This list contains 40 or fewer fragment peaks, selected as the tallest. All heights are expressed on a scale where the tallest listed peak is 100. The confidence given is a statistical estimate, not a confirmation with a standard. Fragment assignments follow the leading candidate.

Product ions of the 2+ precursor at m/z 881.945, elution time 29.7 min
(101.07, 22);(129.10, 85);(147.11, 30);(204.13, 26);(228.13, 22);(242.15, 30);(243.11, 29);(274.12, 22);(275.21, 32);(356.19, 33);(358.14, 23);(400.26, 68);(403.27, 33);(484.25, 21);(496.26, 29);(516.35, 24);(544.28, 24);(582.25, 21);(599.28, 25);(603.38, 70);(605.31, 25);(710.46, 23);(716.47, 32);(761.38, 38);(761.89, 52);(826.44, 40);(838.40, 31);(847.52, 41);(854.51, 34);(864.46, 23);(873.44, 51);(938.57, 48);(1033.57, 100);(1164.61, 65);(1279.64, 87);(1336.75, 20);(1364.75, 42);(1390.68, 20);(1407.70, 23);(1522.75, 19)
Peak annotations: y1 (147.11), y2 (275.21), y3 (403.27), y4 (516.35), y5 (603.38), y6 (716.47), y7 (847.52), y9 (1033.57), y10 (1164.61), y11 (1279.64), y12 (1407.70), y13++ (761.38), b3 (242.15), b4 (356.19), b5 (484.25), b6 (599.28), y1-H2O (129.10), y12-NH3 (1390.68), b6-NH3 (582.25), a2 (101.07), precursor-NH3++ (873.44), int. LN (228.13), int. NQ (243.11), int. NQD (358.14)
First choice: AGLNQDMGEMLSLQKK
Est. probability: 0.99
Modified residues: none; Calculated mass: 1761.8753 Da; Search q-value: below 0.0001; Organism: Akkermansia muciniphila; Measured neutral mass: 1761.875 Da; Residues the ladder does not order: A1-L3, G8-E9

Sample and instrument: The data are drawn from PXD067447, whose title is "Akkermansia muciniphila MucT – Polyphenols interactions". The sample was prepared from Akkermansia muciniphila ATCC BAA-835. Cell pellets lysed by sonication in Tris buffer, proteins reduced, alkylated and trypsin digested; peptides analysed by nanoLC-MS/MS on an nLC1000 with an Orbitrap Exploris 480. Protease used: trypsin. Acquisition details: instrument Orbitrap Exploris 480, fragmentation HCD.